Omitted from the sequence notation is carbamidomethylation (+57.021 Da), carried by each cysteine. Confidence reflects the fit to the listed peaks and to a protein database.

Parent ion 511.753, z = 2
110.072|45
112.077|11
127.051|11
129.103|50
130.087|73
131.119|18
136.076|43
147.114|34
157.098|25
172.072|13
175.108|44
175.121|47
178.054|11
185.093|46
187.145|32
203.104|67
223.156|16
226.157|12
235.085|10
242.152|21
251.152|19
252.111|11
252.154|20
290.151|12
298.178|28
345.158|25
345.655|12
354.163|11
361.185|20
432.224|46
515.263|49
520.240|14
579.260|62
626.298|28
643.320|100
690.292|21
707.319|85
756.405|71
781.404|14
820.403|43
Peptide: TTIQM[+15.9949]AADR - 0.99
Mods: oxidation on M5
Chemical formula: C40H71N13O16S
Explained intensity: 60%
Bond coverage: 7 of 8
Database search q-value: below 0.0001
Source protein: Ribonucleoside-diphosphate reductase (101741714, A0A8R2ALM6)
Protein's organism: Bombyx mori
Precursor neutral mass: 1021.491 Da
What each peak is: 175.108 -> a2 | 175.121 -> y1 | 185.093 -> b2-18 | 203.104 -> b2 | 242.152 -> int(IQ) | 290.151 -> y2 | 298.178 -> b3-18 | 345.158 -> y6-18^2 | 354.163 -> y6^2 | 361.185 -> y3 | 432.224 -> y4 | 515.263 -> y5-64 | 579.260 -> y5 | 643.320 -> y6-64 | 690.292 -> y6-17 | 707.319 -> y6 | 756.405 -> y7-64 | 820.403 -> y7

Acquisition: The biological source of the sample is Bombyx mori. The sample: material: whole animal; time: egg, freshly laid (white); stage: egg. Enzymatic digestion was performed using trypsin. Instrument: Orbitrap Exploris 480, HCD.